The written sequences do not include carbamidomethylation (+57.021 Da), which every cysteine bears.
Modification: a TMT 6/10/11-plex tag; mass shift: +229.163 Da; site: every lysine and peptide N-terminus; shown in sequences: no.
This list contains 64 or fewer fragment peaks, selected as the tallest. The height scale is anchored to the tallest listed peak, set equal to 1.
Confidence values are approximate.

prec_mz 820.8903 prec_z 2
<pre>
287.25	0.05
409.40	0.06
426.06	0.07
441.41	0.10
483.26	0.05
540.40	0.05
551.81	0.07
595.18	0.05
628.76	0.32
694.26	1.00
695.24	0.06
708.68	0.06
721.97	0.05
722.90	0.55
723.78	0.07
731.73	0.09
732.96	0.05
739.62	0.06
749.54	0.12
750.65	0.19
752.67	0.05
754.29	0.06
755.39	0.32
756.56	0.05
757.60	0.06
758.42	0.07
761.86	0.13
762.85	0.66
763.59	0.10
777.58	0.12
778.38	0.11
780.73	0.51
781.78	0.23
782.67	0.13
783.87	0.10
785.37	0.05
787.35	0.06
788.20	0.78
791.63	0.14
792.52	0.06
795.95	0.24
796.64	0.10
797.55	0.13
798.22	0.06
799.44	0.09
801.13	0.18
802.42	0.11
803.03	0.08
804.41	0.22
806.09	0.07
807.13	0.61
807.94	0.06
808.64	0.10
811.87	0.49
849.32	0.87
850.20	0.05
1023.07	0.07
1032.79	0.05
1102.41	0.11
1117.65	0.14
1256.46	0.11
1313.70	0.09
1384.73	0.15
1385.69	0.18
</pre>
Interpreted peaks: 426.06 y4; 483.26 y5; 540.40 y6; 694.26 y8; 287.25 b1; 441.41 b3; 595.18 b5; 1102.41 y13-H3PO4; 551.81 y13-H3PO4++; 1256.46 y15-H3PO4; 628.76 y15-H3PO4++; 849.32 b8-H3PO4; 1117.65 b12-H3PO4; 811.87 parent-H2O++; 850.20 b8-H3PO4 iso1
Sequences that fit: {"GPGPGQGS[Phospho]PGGGPGPR": "confident, 99%"}
Mods: phosphorylation on S8
Theoretical neutral mass: 1639.7671 Da
Error: -0.6 ppm
Explained intensity: 31%
Organism: Homo sapiens
Observed mass: 1639.766 Da
Order not shown by the fragments: P2-G3, P4-G5, Q6-S8, P9-G10, P13-R16

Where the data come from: The biological source of the sample is Homo sapiens. The peptides result from digestion with trypsin. Spectra were acquired by CID fragmentation; the instrument was Orbitrap Fusion Lumos. Fragments were measured at unit resolution, so match them within 0.5 m/z.